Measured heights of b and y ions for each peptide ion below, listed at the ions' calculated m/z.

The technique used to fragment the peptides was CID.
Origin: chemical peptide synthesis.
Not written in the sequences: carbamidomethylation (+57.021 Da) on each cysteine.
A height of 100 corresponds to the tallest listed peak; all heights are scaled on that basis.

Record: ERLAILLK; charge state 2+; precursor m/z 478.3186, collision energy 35
147.113	15	y1
243.686	2	y4 2+
260.197	23	y2
286.151	4	b2
348.724	6	b6 2+
373.281	17	y3
399.235	2	b3
405.266	4	b7 2+
413.797	100	y7 2+
470.272	59	b4
486.365	3	y4
557.402	3	y5
583.356	34	b5
670.486	9	y6
696.440	100	b6
809.524	91	b7
826.587	1	y7

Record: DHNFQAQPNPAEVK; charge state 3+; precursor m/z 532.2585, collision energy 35
246.181	3	y2
253.093	1	b2
321.635	7	b5 2+
357.154	29	b6 2+
367.136	1	b3
377.708	51	y7 2+
421.183	76	b7 2+
441.738	4	y8 2+
469.709	5	b8 2+
477.256	5	y9 2+
514.204	13	b4
543.314	9	y5
575.257	1	b10 2+
610.776	3	b11 2+
614.820	1	y11 2+
642.263	22	b5
657.357	3	y6
671.841	2	y12 2+
675.297	11	b12 2+
713.300	9	b6
724.831	5	b13 2+
740.371	2	y13 2+
754.409	100	y7
841.359	23	b7
882.468	3	y8
953.505	1	y9

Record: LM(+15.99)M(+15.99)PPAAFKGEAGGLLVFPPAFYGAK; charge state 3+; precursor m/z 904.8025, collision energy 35
408.162	6	b3
425.727	1	y8 2+
438.235	1	y4
499.261	2	y9 2+
585.303	2	y5
638.807	2	b12 2+
661.879	1	y12 2+
673.305	6	b6
695.828	3	b14 2+
744.342	7	b7
752.370	17	b15 2+
753.393	14	y7
754.419	4	y15 2+
808.912	46	b16 2+
818.940	3	y16 2+
847.451	3	y17 2+
850.446	100	y8
858.447	78	b17 2+
891.410	10	b8
931.981	43	b18 2+
980.507	3	b19 2+
985.033	2	y19 2+
997.514	73	y9
1019.505	3	b9
1020.551	3	y20 2+
1029.034	2	b20 2+
1076.527	2	b10
1096.583	40	y10
1104.596	2	y22 2+
1138.086	3	b22 2+
1153.123	10	y23 2+
1205.569	2	b11
1209.667	18	y11
1219.618	3	b23 2+
1226.640	12	y24 2+
1276.606	2	b12
1322.751	2	y12
1333.628	1	b13
1379.772	2	y13
1503.733	2	b15

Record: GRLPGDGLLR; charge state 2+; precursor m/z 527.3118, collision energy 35
175.119	18	y1
214.130	1	b2
288.203	2	y2
327.214	5	b3
364.208	2	y7 2+
401.287	1	y3
424.267	1	b4
440.256	8	b9 2+
458.309	100	y4
481.288	3	b5
498.801	3	y9 2+
573.336	1	y5
596.315	84	b6
653.337	6	b7
727.410	10	y7
766.421	14	b8
840.494	2	y8
879.505	16	b9

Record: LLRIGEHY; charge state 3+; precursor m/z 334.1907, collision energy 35
182.081	3	y1
227.175	3	b2
319.140	1	y2
387.698	49	y6 2+
410.245	10	b7 2+
444.240	100	y7 2+
505.204	2	y4

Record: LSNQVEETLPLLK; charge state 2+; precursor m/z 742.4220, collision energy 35
260.197	4	y2
315.166	1	b3
342.736	3	y6 2+
373.281	2	y3
443.225	9	b4
470.334	95	y4
471.779	15	y8 2+
542.293	18	b5
583.418	19	y5
585.342	2	y10 2+
642.364	16	y11 2+
671.336	6	b6
684.465	22	y6
685.880	9	y12 2+
800.378	5	b7
813.508	29	y7
901.426	9	b8
942.551	100	y8
1014.510	31	b9
1041.619	44	y9
1111.563	1	b10
1169.678	9	y10
1224.647	4	b11
1283.721	3	y11
1337.731	9	b12

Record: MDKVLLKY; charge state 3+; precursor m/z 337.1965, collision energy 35
182.081	3	y1
247.075	1	b2
268.676	4	y4 2+
294.165	6	b5 2+
310.176	3	y2
318.210	2	y5 2+
375.170	2	b3
382.257	7	y6 2+
423.260	20	y3
439.771	100	y7 2+
474.238	3	b4
536.344	4	y4
635.413	2	y5

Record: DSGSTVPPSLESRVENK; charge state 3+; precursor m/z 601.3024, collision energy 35
203.066	5	b2
347.120	9	b4
448.167	5	b5
547.236	22	b6
628.336	100	y11 2+
677.870	50	y12 2+
728.394	62	y13 2+
771.376	3	b15 2+
771.910	21	y14 2+
800.420	60	y15 2+

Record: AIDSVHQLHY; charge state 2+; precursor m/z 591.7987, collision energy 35
182.081	2	y1
185.128	7	b2
300.155	8	b3
319.140	20	y2
349.174	6	y5 2+
387.187	7	b4
398.709	3	y6 2+
432.224	11	y3
442.225	19	y7 2+
486.256	6	b5
499.738	75	y8 2+
501.262	100	b9 2+
556.280	13	y9 2+
560.283	22	y4
623.315	17	b6
697.342	75	y5
751.373	12	b7
796.410	12	y6
864.457	35	b8
883.442	16	y7
998.469	38	y8
1001.516	4	b9

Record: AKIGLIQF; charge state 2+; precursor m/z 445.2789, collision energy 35
166.086	36	y1
200.139	45	b2
242.168	6	b5 2+
294.145	31	y2
298.710	3	b6 2+
313.223	11	b3
362.739	23	b7 2+
370.245	9	b4
407.229	36	y3
409.760	5	y7 2+
483.329	37	b5
520.313	7	y4
577.334	13	y5
596.413	47	b6
690.419	100	y6
724.472	71	b7

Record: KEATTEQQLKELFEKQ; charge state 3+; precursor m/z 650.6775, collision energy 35
258.145	3	b2
275.171	4	y2
329.182	1	b3
404.214	2	y3
430.230	1	b4
461.256	1	y7 2+
531.277	2	b5
551.282	6	y4
579.312	1	b10 2+
660.320	4	b6
664.366	4	y5
700.375	8	b12 2+
710.378	3	y11 2+
760.901	6	y12 2+
773.909	6	b13 2+
788.378	4	b7
793.409	7	y6
811.425	9	y13 2+
838.430	36	b14 2+
846.944	41	y14 2+
902.478	100	b15 2+
911.465	77	y15 2+
916.437	6	b8
921.504	5	y7
1029.521	9	b9
1034.588	2	y8
1157.616	1	b10
1399.743	1	b12
1419.748	2	y11

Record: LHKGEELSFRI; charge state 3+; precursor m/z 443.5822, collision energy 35
251.150	20	b2
261.655	4	y4 2+
283.158	5	b5 2+
288.203	5	y2
318.197	5	y5 2+
347.680	15	b6 2+
379.245	2	b3
404.222	52	b7 2+
435.271	33	y3
436.267	7	b4
521.272	1	b9 2+
522.303	100	y4
539.798	38	y9 2+
565.309	5	b5
599.322	13	b10 2+
608.328	55	y10 2+
635.388	18	y5
694.352	8	b6
764.430	2	y6
807.436	2	b7
950.494	2	y8

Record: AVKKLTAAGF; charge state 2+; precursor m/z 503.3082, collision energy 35
166.086	18	y1
171.113	11	b2
223.108	28	y2
294.145	11	y3
299.208	3	b3
321.221	1	b6 2+
356.739	10	b7 2+
365.182	7	y4
392.258	11	b8 2+
418.255	100	y8 2+
420.769	17	b9 2+
427.303	10	b4
466.230	18	y5
467.790	26	y9 2+
540.387	23	b5
579.314	9	y6
641.434	21	b6
707.409	47	y7
712.472	28	b7
783.509	34	b8
835.504	63	y8
840.530	14	b9

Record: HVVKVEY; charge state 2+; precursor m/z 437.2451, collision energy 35
182.081	19	y1
237.135	65	b2
282.187	3	b5 2+
311.124	5	y2
319.181	2	y5 2+
336.203	14	b3
346.708	49	b6 2+
410.192	4	y3
464.298	6	b4
538.287	8	y4
563.366	10	b5
637.356	100	y5
692.409	30	b6
736.424	29	y6